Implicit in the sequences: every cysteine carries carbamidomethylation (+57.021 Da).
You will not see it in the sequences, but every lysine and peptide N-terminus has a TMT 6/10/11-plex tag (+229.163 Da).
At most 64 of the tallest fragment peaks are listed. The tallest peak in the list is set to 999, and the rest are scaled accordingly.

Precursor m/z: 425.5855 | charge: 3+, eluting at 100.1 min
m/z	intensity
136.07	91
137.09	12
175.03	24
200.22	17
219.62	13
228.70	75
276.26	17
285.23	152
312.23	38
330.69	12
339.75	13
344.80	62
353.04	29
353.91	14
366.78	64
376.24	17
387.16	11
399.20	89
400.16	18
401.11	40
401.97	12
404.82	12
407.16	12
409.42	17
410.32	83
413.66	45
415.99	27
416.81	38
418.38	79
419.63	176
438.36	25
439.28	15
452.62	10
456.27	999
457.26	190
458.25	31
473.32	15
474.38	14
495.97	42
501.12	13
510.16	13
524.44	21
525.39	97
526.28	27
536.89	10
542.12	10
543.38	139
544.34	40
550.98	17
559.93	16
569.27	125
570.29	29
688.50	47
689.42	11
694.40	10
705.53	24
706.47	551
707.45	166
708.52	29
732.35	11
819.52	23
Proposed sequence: ILSYIGSHR (99%)
Formula: C55[13C]4H96N15[15N]O15
Share of listed intensity explained: 80%
Backbone bonds with an ion: 6 of 8
Protein's organism: Homo sapiens
Observed mass: 1273.735 Da
Order not fixed by the main ion series: I1-S3
Ions assigned: 175.03 is y1, 312.23 is y2, 399.20 is y3, 456.27 is y4, 569.27 is y5, 285.23 is y5 2+, 366.78 is y6 2+, 543.38 is b3, 706.47 is b4, 819.52 is b5, 438.36 is b2-H2O, 525.39 is b3-H2O, 688.50 is b4-H2O, 344.80 is b4-H2O 2+, 410.32 is y7 2+ or b5 2+, 419.63 is precursor-H2O 3+, 136.07 is immonium Y, 400.16 is y3 13C, 457.26 is y4 13C, 526.28 is b3-H2O 13C, 544.34 is b3 13C, 570.29 is y5 13C, 689.42 is b4-H2O 13C, 707.45 is b4 13C

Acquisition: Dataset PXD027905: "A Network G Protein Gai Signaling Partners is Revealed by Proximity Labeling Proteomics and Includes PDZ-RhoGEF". Origin (species): Homo sapiens. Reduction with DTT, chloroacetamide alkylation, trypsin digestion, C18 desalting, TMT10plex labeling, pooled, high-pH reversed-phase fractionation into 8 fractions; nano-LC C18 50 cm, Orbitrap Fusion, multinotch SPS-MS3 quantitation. The protein sample was treated with trypsin for digestion. Instrument and fragmentation method: Orbitrap Fusion, CID. The fragment scans are low resolution (about ±0.5 m/z).